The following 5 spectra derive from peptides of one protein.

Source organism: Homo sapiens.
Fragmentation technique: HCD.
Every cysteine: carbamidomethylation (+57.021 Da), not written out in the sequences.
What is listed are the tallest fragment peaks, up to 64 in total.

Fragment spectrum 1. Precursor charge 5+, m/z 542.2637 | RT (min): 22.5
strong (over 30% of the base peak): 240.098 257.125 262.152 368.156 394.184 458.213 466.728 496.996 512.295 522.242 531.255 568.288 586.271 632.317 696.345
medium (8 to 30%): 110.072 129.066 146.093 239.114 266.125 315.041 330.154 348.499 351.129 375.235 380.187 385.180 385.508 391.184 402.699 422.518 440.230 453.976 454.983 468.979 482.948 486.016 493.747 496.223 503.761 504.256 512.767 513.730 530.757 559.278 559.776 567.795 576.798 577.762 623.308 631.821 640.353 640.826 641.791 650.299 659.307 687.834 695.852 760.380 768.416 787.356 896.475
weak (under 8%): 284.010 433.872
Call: HQHQQQQQQQQQQQQQQHLSR
Confidence: very high
Assignments:
imm(H)	110.072
int QQ	257.125
y(2)	262.152
b(2)	266.125
b(5)^2	330.154
b(8)^3	348.499
y(3)	375.235
b(9)^3	391.184
b(6)^2	394.184
b(10)^3	433.872
y(7)-NH3^2	440.230
b(7)^2	458.213
y(8)-H2O^2	503.761
y(8)-NH3^2	504.256
y(4)	512.295
y(8)^2	512.767
b(8)-NH3^2	513.730
b(8)^2	522.242
y(9)-H2O^2	567.795
y(9)-NH3^2	568.288
y(9)^2	576.798
b(9)-NH3^2	577.762
b(9)^2	586.271
y(10)-H2O^2	631.821
y(10)-NH3^2	632.317
y(5)	640.353
y(10)^2	640.826
b(10)-NH3^2	641.791
b(10)^2	650.299
b(5)	659.307
y(11)-H2O^2	695.852
y(11)-NH3^2	696.345
y(12)-NH3^2	760.380
y(6)	768.416
b(6)	787.356
y(7)	896.475

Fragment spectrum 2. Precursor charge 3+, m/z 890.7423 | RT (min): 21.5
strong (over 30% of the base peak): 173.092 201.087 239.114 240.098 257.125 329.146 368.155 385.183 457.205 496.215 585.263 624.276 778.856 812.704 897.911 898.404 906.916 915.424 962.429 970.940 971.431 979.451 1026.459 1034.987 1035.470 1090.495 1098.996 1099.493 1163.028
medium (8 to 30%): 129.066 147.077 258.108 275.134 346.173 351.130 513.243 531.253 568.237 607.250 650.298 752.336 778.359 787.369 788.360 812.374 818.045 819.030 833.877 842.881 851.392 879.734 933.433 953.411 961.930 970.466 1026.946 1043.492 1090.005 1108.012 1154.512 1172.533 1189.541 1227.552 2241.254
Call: AEQQQQQQQQQQQQHQHQQQQ
Confidence: very high
Assignments:
y(1)-H2O	129.066
y(1)	147.077
a(2)	173.092
b(2)	201.087
y(2)-H2O	257.125
y(2)-NH3	258.108
y(2)	275.134
b(3)	329.146
y(3)-H2O	385.183
b(4)	457.205
y(4)-H2O	513.243
y(4)	531.253
b(5)-NH3	568.237
b(5)	585.263
y(12)-NH3^2	778.856
y(12)^2	787.369
y(13)-NH3^2	842.881
y(13)^2	851.392
y(14)-NH3^2	906.916
y(14)^2	915.424
y(7)	933.433
y(15)-NH3^2	970.940
y(15)^2	979.451
y(16)^2	1043.492
y(17)-NH3^2	1098.996
y(17)-NH3^2 M+1	1099.493
y(18)-NH3^2	1163.028
y(9)-NH3	1172.533
y(9)	1189.541

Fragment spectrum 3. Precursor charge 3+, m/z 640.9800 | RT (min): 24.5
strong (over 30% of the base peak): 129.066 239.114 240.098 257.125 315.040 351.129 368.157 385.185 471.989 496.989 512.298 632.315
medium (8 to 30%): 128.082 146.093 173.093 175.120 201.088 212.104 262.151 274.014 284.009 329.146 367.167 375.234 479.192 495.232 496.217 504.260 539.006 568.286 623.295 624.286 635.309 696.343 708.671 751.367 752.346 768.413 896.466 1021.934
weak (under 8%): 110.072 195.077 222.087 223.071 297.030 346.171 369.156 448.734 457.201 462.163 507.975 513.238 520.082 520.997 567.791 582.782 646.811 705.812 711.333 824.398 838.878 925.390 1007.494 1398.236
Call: QQQQQQQQQQQHLSR
Confidence: high
Assignments:
imm(H)	110.072
y(1)	175.120
b(2)-H2O	239.114
b(2)-NH3	240.098
b(2)	257.125
y(2)	262.151
b(3)-H2O	367.167
b(3)-NH3	368.157
y(3)	375.234
b(3)	385.185
y(7)^2	448.734
b(4)-H2O	495.232
b(4)-NH3	496.217
y(8)-NH3^2	504.260
y(4)	512.298
b(4)	513.238
y(9)-H2O^2	567.791
y(9)-NH3^2	568.286
b(5)-H2O	623.295
y(10)-NH3^2	632.315
p-NH3^3	635.309
y(11)-NH3^2	696.343
b(6)-NH3	752.346
y(6)	768.413
y(13)-NH3^2	824.398
y(7)	896.466
y(8)-NH3	1007.494

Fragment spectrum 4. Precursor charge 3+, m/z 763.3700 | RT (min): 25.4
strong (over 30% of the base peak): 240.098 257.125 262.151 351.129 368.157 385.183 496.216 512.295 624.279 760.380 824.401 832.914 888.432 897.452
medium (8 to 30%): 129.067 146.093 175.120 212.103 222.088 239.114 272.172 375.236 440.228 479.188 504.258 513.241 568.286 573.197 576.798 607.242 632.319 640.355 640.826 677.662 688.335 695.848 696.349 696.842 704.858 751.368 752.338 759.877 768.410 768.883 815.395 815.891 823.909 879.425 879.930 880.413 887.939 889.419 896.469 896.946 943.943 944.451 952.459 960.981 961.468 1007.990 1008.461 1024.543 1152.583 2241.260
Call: (pyro)-QQQQQQQQQQQQQQHLSR
Confidence: very high
Assignments:
y(1)	175.120
a(2)	212.103
b(2)-H2O	222.088
b(2)	240.098
int QQ	257.125
y(2)	262.151
b(3)-NH3	351.129
b(3)	368.157
y(3)	375.236
int QQQ	385.183
y(7)-NH3^2	440.228
b(4)-NH3	479.188
b(4)	496.216
y(8)-NH3^2	504.258
y(4)	512.295
int QQQQ	513.241
y(9)-NH3^2	568.286
y(9)^2	576.798
b(5)-NH3	607.242
b(5)	624.279
y(10)-NH3^2	632.319
y(5)	640.355
y(10)^2	640.826
y(11)-H2O^2	695.848
y(11)-NH3^2	696.349
y(11)^2	704.858
b(6)	752.338
y(12)-H2O^2	759.877
y(12)-NH3^2	760.380
y(6)	768.410
y(12)^2	768.883
y(13)-H2O^2	823.909
y(13)-NH3^2	824.401
y(13)^2	832.914
y(14)-H2O^2	887.939
y(14)-NH3^2	888.432
y(7)	896.469
y(14)^2	896.946
y(14)^2 M+1	897.452
y(15)-NH3^2	952.459
y(15)^2	960.981
b(8)	1008.461
y(8)	1024.543
y(9)	1152.583

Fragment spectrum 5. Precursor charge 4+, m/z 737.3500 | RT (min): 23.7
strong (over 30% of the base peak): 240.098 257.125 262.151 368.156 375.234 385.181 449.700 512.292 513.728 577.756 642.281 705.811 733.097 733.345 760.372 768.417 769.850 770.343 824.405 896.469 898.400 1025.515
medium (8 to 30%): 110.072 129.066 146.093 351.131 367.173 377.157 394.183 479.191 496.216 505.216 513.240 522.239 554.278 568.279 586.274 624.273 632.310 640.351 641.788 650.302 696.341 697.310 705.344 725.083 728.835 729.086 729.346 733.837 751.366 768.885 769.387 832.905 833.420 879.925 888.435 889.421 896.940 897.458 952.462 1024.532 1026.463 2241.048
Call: (pyro)-QQHQHQQQQQQQQQQQQQQHLSR
Confidence: very high
Assignments:
imm(H)	110.072
b(2)	240.098
int QQ	257.125
y(2)	262.151
y(3)	375.234
b(3)	377.157
int QQQ	385.181
int QHQ	394.183
b(7)^2	449.700
b(4)	505.216
y(4)	512.292
int QQQQ	513.240
b(8)^2	513.728
int QHQQ	522.239
y(9)-NH3^2	568.279
b(9)^2	577.756
b(5)-H2O	624.273
y(10)-NH3^2	632.310
y(5)	640.351
b(10)^2	641.788
b(5)	642.281
y(11)-NH3^2	696.341
b(11)-NH3^2	697.310
b(11)^2	705.811
p-NH3^4	733.097
p-NH3^4 M+1	733.345
y(12)-NH3^2	760.372
y(6)	768.417
y(12)^2	768.885
y(12)^2 M+1	769.387
b(12)^2	769.850
b(6)	770.343
y(13)-NH3^2	824.405
y(13)^2	832.905
y(14)-NH3^2	888.435
y(7)	896.469
y(14)^2	896.940
b(7)	898.400
y(15)-NH3^2	952.462
y(8)	1024.532
b(8)	1026.463

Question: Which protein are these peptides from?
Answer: Ataxin-1 (ATXN1, P54253).

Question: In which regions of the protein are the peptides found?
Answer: AEQQQQQQQQQQQQHQHQQQQ (195-215), QQHQHQQQQQQQQQQQQQQHLSR (207-229), HQHQQQQQQQQQQQQQQHLSR (209-229), QQQQQQQQQQQQQQHLSR (212-229), QQQQQQQQQQQHLSR (215-229).

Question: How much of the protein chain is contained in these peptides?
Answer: Sequence coverage is 4% (35 of 815 residues).